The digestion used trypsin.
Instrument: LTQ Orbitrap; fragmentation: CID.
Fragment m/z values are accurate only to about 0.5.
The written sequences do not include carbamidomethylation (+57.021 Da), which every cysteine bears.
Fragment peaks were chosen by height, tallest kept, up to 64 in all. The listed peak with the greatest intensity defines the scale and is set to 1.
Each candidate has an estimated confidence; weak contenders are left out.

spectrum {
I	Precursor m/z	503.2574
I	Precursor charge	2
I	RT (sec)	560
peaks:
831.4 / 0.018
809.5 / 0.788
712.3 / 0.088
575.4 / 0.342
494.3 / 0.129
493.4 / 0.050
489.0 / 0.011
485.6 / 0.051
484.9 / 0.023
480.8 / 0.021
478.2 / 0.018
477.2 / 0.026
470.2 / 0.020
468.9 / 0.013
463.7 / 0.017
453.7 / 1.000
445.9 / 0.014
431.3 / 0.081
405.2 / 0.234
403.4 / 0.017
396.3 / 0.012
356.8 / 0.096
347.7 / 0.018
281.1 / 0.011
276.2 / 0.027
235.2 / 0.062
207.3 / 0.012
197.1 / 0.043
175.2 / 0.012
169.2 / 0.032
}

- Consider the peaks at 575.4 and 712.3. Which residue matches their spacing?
  Gap 136.9: histidine (H), residue mass 137.1.

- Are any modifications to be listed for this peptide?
  None.

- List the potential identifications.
  VPPHPSSER
Match confidence: almost certain, 99%
Other possibilities: none

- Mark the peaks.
  169.2 is a2 | 197.1 is b2 | 276.2 is b3-H2O | 356.8 is y6++ | 405.2 is y7++ | 431.3 is b4 | 453.7 is y8++ | 494.3 is p-H2O++ | 575.4 is y5 | 712.3 is y6 | 809.5 is y7 | 831.4 is b8